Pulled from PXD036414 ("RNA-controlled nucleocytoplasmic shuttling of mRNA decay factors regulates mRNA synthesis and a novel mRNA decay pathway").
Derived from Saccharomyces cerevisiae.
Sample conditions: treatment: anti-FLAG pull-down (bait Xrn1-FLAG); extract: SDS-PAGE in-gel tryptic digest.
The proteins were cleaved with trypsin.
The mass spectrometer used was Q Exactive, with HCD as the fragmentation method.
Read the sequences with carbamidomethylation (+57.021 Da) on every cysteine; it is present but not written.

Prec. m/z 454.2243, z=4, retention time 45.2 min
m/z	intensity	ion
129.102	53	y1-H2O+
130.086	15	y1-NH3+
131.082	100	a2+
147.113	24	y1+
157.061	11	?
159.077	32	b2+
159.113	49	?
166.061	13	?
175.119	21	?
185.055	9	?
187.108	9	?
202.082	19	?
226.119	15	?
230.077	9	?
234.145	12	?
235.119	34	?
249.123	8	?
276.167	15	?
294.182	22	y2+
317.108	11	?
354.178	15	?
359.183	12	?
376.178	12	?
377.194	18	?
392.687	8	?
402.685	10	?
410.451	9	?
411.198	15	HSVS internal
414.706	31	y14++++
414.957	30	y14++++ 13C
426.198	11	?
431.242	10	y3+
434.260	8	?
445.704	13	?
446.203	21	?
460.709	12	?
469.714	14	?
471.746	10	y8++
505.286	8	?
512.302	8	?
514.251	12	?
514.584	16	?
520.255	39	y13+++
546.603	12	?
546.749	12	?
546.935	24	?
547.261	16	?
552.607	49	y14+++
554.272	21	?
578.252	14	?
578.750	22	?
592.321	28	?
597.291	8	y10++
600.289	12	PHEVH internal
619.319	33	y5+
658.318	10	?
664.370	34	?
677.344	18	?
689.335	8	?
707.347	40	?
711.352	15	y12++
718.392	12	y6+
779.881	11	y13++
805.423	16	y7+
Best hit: SAPHEVHNHSVSTHFK (99%)
Mods: none; Elemental formula: C79H116N26O24; Theoretical neutral mass: 1812.8656 Da; Error: +1.4 ppm; Explained intensity: 43%; Cleavages seen: 11 of 15; Source protein: Meiotic sister-chromatid recombination protein 3 (MSC3, Q05812); Location: 422-437; Species: Saccharomyces cerevisiae; Neutral mass: 1812.868 Da; Order not shown by the fragments: S1-A2, E5-V6, H7-N8, S12-T13